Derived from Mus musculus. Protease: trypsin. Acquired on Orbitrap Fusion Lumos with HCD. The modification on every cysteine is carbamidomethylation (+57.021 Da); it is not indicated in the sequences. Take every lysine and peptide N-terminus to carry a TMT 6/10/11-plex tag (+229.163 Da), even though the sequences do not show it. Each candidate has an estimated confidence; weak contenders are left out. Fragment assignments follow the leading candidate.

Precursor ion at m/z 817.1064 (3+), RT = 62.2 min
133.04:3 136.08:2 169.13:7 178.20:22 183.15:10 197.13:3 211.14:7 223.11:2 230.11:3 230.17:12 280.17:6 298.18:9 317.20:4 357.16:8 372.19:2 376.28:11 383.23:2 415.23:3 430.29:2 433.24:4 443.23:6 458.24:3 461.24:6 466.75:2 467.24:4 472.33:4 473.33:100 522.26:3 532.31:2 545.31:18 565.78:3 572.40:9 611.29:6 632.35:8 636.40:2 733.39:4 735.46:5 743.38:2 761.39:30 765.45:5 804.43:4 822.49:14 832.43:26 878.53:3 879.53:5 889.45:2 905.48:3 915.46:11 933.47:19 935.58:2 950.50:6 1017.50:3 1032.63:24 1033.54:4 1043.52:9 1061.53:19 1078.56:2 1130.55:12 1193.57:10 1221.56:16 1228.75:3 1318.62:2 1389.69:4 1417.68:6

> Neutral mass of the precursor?
A neutral mass of 2448.297 Da follows from (m/z − 1.00728) × 3.

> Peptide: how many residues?
It contains 18 residues.

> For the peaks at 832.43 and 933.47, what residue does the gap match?
The gap comes to 101.04. The residue that fits is threonine (T), residue mass 101.05.

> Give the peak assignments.
376.28 y1 +K | 473.33 y2 +P | 572.40 y3 +V | 735.46 y4 +Y | 822.49 y5 +S | 935.58 y6 +L | 1032.63 y7 +P | 1228.75 y9 +PV | 317.20 b1 +S | 430.29 b2 +L | 545.31 b3 +D | 632.35 b4 +S | 761.39 b5 +E | 832.43 b6 +A | 933.47 b7 +T | 1061.53 b8 +Q | 1221.56 b9 +C | 1318.62 b10 +P | 1417.68 b11 +V | 743.38 b5-H2O | 915.46 b7-H2O | 1043.52 b8-H2O | 733.39 a5 | 804.43 a6 | 905.48 a7 | 1033.54 a8 | 1193.57 a9 | 1389.69 a11 | 169.13 int(PV-CO) | 183.15 int(PL-CO) | 197.13 int(PV) | 211.14 int(PL) | 230.11 int(TQ) | 280.17 int(PLS-H2O) | 298.18 int(PLS) | 357.16 int(CPV) | 461.24 int(PLSY) | 133.04 immonium C(cam) | 136.08 immonium Y | 230.17 cleaved tag

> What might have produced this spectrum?
1) SLDSEATQCPVPLSYVPK (almost certain)

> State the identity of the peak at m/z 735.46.
The peak at m/z 735.46 comes from y4, that is, the last 4 residues (YVPK), charge 1+.

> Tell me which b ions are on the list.
b1, b2, b3, b4, b5, b6, b7, b8, b9, b10 and b11.